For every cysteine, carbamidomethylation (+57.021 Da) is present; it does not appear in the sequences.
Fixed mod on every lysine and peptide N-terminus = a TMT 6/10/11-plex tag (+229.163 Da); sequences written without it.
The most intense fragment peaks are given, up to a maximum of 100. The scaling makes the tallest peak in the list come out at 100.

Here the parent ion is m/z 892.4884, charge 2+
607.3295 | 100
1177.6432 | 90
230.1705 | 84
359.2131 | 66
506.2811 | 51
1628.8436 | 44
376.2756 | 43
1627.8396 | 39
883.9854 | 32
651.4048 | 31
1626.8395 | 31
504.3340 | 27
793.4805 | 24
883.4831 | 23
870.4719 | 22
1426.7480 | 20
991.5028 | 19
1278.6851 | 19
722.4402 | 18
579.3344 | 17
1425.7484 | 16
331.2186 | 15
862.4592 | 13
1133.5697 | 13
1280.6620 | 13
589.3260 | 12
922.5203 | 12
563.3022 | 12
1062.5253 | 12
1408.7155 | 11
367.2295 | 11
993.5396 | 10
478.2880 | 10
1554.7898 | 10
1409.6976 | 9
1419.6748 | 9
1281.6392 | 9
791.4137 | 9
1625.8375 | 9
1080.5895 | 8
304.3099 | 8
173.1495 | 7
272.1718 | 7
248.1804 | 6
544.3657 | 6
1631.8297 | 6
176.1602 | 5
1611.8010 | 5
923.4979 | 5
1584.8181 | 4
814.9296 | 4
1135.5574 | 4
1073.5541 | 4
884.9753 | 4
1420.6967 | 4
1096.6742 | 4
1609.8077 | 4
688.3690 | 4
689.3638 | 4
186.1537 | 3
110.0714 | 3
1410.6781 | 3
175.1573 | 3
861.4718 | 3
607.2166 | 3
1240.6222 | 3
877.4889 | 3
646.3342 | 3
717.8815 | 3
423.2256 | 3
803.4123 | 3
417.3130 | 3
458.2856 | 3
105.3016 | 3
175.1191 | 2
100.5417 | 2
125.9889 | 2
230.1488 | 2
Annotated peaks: 376.2756 [y1 +K] | 504.3340 [y2 +Q] | 651.4048 [y3 +F] | 722.4402 [y4 +A] | 793.4805 [y5 +A] | 922.5203 [y6 +Q[+0.9840]] | 1080.5895 [y8 +SA] | 1177.6432 [y9 +P] | 589.3260 [y9++] | 1278.6851 [y10 +T] | 1425.7484 [y11 +F] | 359.2131 [b1 +E] | 506.2811 [b2 +F] | 607.3295 [b3 +T] | 791.4137 [b5 +PS] | 862.4592 [b6 +A] | 991.5028 [b7 +Q[+0.9840]] | 1062.5253 [b8 +A] | 1133.5697 [b9 +A] | 331.2186 [a1] | 478.2880 [a2] | 579.3344 [a3] | 883.4831 [parent-H2O++] | 230.1705 [tag ion] | 883.9854 [parent-H2O++ 13C] | 1426.7480 [y11 13C]
Putative IDs:
1. EFTPSAQ[+0.9840]AAFQK (almost certain, 99%)
Formula: C76[13C]8H128N16[15N]2O24; Monoisotopic mass: 1782.9558 Da; Error: +3.6 ppm; Matched intensity: 67%; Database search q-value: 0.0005; Neutral mass: 1782.962 Da; Order not shown by the fragments: none

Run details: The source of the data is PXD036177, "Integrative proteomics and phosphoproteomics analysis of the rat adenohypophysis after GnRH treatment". The biological material was derived from Rattus norvegicus. Sample details: material: adenohypophysis; multiplexed conditions: negative control and GnRH (gonadorelin) treated. For digestion, trypsin was used. Fragmentation by HCD; spectra measured on Q Exactive HF.